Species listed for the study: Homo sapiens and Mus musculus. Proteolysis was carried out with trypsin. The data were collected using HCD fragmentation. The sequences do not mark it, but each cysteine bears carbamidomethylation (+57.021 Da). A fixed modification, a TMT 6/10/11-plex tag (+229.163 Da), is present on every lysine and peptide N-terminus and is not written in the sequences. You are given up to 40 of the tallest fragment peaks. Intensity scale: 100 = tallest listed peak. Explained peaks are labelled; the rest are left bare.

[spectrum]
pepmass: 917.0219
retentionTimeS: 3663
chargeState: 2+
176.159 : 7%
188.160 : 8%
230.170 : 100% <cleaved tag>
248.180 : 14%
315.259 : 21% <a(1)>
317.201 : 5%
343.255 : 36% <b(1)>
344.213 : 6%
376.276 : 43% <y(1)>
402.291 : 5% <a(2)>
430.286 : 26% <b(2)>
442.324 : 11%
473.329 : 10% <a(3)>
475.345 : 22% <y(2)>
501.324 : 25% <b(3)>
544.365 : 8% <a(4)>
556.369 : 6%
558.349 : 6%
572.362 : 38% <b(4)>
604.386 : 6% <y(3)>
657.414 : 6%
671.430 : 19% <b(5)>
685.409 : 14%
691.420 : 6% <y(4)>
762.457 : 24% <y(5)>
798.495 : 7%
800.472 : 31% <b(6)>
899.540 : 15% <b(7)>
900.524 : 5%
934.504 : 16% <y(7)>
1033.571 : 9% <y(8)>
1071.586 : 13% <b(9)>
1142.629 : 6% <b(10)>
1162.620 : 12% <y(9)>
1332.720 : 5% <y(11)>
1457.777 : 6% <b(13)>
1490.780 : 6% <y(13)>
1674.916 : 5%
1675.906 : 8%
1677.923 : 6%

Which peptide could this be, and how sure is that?
LSAAVEVGDASEVK (high)

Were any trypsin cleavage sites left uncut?
None were missed.

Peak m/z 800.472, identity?
For m/z 800.472, the assignment is b(6): the first 6 residues (LSAAVE), charge 1+.

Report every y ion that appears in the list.
y1, y2, y3, y4, y5, y7, y8, y9, y11 and y13.